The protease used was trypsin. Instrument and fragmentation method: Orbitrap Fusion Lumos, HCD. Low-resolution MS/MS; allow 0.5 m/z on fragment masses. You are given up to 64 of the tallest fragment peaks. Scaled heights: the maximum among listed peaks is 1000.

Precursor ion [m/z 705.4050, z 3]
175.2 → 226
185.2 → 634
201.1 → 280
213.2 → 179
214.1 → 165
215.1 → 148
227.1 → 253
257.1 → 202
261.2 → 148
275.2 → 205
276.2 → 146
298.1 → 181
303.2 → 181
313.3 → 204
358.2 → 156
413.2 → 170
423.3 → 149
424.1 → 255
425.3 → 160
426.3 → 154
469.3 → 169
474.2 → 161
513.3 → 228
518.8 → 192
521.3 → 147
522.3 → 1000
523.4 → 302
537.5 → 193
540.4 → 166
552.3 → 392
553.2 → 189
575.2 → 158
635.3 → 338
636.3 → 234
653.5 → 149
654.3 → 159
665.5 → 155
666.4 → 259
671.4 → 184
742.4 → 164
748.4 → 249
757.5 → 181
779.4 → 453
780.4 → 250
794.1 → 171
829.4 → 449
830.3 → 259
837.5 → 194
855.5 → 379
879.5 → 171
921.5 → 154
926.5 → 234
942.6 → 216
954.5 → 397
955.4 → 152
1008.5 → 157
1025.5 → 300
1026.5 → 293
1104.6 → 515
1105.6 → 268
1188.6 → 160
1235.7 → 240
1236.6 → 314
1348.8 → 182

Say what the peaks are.
y1	175.2
y4	522.3
y5	635.3
y6	748.4
y9	1104.6
y10	1235.7
y11	1348.8
b2	213.2
b4	469.3
b6	653.5
b8	879.5
a2	185.2
a3	313.3
y4 13C	523.4
y9 13C	1105.6

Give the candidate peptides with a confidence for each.
IVQQIAILMGC[Nethylmaleimide]AILPHLR
Confidence: almost certain
Not ruled out: none close

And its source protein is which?
Splicing factor 3B subunit 1 (SF3B1, O75533, Homo sapiens), residues 667 to 684; it is shared, with other genes numbering 1.

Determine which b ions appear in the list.
b2, b4, b6 and b8.

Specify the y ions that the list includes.
y1, y4, y5, y6, y9, y10 and y11.